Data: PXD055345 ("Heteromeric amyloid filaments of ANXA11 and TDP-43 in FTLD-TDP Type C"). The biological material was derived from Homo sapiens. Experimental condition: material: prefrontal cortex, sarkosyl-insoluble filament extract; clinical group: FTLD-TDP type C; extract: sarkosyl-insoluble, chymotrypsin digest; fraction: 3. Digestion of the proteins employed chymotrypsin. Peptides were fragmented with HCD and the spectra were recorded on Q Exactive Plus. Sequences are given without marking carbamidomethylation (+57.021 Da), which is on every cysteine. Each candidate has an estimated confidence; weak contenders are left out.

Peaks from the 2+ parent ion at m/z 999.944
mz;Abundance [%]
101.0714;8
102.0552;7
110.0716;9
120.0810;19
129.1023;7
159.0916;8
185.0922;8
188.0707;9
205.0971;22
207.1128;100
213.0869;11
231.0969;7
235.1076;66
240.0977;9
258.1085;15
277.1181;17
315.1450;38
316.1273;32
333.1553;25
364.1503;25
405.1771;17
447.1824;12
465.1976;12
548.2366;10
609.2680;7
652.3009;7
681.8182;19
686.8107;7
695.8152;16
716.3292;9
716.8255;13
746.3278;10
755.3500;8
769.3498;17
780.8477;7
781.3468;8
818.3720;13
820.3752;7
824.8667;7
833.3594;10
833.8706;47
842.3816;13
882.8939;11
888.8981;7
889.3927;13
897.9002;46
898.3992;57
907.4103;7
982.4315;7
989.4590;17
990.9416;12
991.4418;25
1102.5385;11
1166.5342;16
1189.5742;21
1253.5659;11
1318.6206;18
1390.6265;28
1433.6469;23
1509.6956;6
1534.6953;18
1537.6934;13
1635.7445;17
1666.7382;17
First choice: SFETTDESLRSHFEQW - 99%
Molecular formula: C88H123N23O31 | Matched intensity: 88% | Bond coverage: 14 of 15 | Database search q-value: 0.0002
Peak annotations:
y1 205.0971
y2 333.1553
y4 609.2680
y5 746.3278
y6 833.3594
y7 989.4590
y8 1102.5385
y9 1189.5742
y10 1318.6206
y11 1433.6469
y12 1534.6953
y13 1635.7445
y13++ 818.3720
y14++ 882.8939
b2 235.1076
b3 364.1503
b4 465.1976
b10 1166.5342
b11 1253.5659
b12 1390.6265
b12++ 695.8152
b13 1537.6934
b13++ 769.3498
b14 1666.7382
b14++ 833.8706
b15++ 897.9002
y2-H2O 315.1450
y2-NH3 316.1273
b5-H2O 548.2366
b12-H2O++ 686.8107
b14-H2O++ 824.8667
b15-H2O++ 888.8981
b15-NH3++ 889.3927
a2 207.1128
a13 1509.6956
precursor-H2O++ 990.9416
int. ET-H2O 213.0869
int. ET 231.0969
int. EQ-H2O 240.0977
int. EQ 258.1085
int. FE 277.1181
int. FEQ 405.1771
imm(Q) 101.0714
imm(E) 102.0552
imm(H) 110.0716
imm(F) 120.0810
imm(W) 159.0916
b15++ M+1 898.3992
precursor-H2O++ M+1 991.4418